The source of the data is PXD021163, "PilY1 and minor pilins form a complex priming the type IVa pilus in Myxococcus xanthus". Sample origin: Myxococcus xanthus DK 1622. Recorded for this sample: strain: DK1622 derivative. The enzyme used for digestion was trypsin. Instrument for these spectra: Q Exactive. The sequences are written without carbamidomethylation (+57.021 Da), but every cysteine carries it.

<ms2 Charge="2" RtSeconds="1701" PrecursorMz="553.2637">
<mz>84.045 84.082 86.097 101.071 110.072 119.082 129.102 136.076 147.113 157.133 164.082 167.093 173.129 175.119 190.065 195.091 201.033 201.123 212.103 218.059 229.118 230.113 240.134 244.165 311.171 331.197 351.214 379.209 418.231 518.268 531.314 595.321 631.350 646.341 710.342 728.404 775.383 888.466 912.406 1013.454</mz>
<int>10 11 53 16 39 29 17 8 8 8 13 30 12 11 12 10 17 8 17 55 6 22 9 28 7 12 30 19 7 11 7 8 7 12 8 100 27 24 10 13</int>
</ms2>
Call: GCIEDLSSPK [0.99]
PTMs: only the fixed ones | Molecular formula: C45H76N12O18S | Monoisotopic mass: 1104.5121 Da | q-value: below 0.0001 | From protein: Dipeptidyl-peptidase (MXAN_0870, Q1DDZ2) | Position in protein: 80-89 | Precursor neutral mass: 1104.513 Da | Order taken from the database: G1-C2
Assigned peaks: E-H2O immonium (84.045) | K-NH3 immonium (84.082) | L/I immonium (86.097) | y1-H2O (129.102) | y1 (147.113) | a2 (190.065) | b2 (218.059) | y2 (244.165) | y3 (331.197) | y4 (418.231) | y5 (531.314) | y6 (646.341) | y7 (775.383) | y8 (888.466)